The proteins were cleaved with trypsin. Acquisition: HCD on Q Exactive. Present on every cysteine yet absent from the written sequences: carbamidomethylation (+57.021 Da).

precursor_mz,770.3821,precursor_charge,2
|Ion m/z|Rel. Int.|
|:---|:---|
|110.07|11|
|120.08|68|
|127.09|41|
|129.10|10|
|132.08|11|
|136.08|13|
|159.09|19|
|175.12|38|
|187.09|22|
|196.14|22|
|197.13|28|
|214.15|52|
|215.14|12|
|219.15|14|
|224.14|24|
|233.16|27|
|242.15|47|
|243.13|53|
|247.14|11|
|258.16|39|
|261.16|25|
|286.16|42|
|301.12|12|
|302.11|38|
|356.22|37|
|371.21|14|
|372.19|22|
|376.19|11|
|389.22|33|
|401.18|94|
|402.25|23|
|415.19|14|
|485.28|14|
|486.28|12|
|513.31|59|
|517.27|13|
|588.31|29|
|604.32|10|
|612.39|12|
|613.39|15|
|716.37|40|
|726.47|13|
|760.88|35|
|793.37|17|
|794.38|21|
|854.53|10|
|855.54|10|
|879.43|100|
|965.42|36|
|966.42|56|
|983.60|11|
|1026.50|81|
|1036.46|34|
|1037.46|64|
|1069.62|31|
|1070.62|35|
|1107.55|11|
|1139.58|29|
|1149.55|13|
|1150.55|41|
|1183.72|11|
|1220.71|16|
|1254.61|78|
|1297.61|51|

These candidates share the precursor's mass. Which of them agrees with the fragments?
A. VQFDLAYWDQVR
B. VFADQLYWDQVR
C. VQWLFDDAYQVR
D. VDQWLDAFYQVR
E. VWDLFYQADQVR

VWDLFYQADQVR, labeled E.

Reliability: 99%
Marked peaks: 120.08 is immonium F | 136.08 is immonium Y | 159.09 is immonium W | 175.12 is y1 | 258.16 is a2 | 286.16 is b2 | 376.19 is int DLF | 401.18 is b3 | 402.25 is y3 | 415.19 is int WDL | 517.27 is y4 | 588.31 is y5 | 716.37 is y6 | 879.43 is y7 | 1026.50 is y8 | 1139.58 is y9 | 1254.61 is y10